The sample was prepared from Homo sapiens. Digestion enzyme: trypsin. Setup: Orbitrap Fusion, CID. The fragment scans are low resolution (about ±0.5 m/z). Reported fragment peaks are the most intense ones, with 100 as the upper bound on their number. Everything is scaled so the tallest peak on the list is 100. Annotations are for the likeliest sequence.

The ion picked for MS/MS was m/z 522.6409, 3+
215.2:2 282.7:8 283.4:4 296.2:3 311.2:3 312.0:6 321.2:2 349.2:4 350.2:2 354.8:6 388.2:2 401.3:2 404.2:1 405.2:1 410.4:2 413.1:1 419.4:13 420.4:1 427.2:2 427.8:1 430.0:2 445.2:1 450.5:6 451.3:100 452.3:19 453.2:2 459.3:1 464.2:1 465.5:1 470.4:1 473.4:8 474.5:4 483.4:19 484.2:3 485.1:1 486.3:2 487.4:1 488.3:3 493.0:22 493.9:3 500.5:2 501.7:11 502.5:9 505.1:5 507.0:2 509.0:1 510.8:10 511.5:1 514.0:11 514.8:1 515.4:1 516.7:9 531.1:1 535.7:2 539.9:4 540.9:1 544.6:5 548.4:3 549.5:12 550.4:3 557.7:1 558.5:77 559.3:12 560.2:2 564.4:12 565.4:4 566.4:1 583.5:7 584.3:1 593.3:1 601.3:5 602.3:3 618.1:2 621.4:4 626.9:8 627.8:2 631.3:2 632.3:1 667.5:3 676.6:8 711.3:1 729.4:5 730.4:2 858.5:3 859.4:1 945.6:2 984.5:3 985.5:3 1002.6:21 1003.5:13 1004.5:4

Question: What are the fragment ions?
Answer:
451.3	y1
564.4	y2
621.4	y3
354.8	y4^2
858.5	b5
430.0	b5^2
945.6	b6
473.4	b6^2
1002.6	b7
501.7	b7^2
558.5	b8^2
984.5	b7-H2O
493.0	b7-H2O^2
549.5	b8-H2O^2 or y8-NH3^2
516.7	parent-H2O^3
565.4	y2 M+1
859.4	b5 M+1
1003.5	b7 M+1

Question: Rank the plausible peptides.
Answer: (tmtpro)-M(ox)FTASSGIK(tmtpro)
Conf.: 90%

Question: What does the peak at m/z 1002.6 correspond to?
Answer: m/z 1002.6 represents b7, namely the first 7 residues (MFTASSG), charge 1+.

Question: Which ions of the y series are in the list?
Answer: y1, y2, y3 and y4.

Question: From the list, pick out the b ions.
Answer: b5, b6, b7 and b8.